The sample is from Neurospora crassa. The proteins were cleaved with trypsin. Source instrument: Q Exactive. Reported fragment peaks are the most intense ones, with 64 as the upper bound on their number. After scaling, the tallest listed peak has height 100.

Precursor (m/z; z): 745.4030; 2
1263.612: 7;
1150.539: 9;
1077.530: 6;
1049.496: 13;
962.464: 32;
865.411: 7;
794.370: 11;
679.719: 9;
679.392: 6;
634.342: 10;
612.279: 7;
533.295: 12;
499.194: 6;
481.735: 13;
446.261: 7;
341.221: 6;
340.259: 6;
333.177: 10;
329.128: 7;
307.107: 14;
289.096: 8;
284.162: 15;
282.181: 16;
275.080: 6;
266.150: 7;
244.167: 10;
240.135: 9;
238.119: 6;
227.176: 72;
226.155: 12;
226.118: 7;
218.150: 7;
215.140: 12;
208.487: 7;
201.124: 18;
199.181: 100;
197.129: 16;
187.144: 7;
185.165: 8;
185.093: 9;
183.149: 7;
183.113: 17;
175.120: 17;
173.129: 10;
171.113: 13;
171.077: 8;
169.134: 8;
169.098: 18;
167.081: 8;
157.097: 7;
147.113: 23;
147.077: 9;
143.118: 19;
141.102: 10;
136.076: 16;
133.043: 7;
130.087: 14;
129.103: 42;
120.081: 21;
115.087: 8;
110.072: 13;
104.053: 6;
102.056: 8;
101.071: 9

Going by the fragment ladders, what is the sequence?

With m/z 745.4030 and charge 2+, the precursor has a neutral mass of 1488.791 Da.

Starting from water plus a proton (19.018), the y series reads from the C-terminus:
y1 147.113: +128.095 = K
y 333.177: +186.064 = perhaps W, or A + D, or E + G (order unknown)
y 446.261: +113.084 = L/I
y 533.295: +87.034 = S
y 634.342: +101.047 = T
y 794.370: +160.028 = C(+57.02)
y 865.411: +71.041 = A
y 962.464: +97.053 = P
y 1049.496: +87.032 = S
y 1150.539: +101.043 = T
End of the y ladder to MH+: 339.26 = a gap that this step does not resolve

b ladder (N-terminus first), start = proton (1.007):
b2 227.176: +226.169 = perhaps L/I + L/I
b3 340.259: +113.083 = L/I

The steps fix {226.169}LTSPAC[+57.0215]TSL{186.064}K, where a mass stands for residues that they leave open. L is written for L/I.

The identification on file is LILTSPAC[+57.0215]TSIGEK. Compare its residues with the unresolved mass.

226.169: LI, 226.168 by calculation
186.064: GE, 186.064 by calculation
Total: 1488.786 Da calculated, 1488.791 Da from the precursor.

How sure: 0.99
Identified fragments: y_1 147.113 | y_3 333.177 | y_4 446.261 | y_5 533.295 | y_6 634.342 | y_7 794.370 | y_8 865.411 | y_9 962.464 | y_9++ 481.735 | y_10 1049.496 | y_11 1150.539 | b_2 227.176 | b_3 340.259 | y_1-H2O 129.103 | y_1-NH3 130.087 | a_2 199.181 | int(PA-CO) 141.102 | int(IG-CO) 143.118 | int(SP-CO) 157.097 | int(SP-H2O) 167.081 | int(PA) 169.098 | int(IG) 171.113 | int(SI-CO) 173.129 | int(SI-H2O) 183.113 | int(SP) 185.093 | int(LT-CO) 187.144 | int(LT-H2O) 197.129 | int(SI) 201.124 | int(LT) 215.140 | int(PAC[+57.0215]) 329.128 | immonium E 102.056 | immonium C(cam) 133.043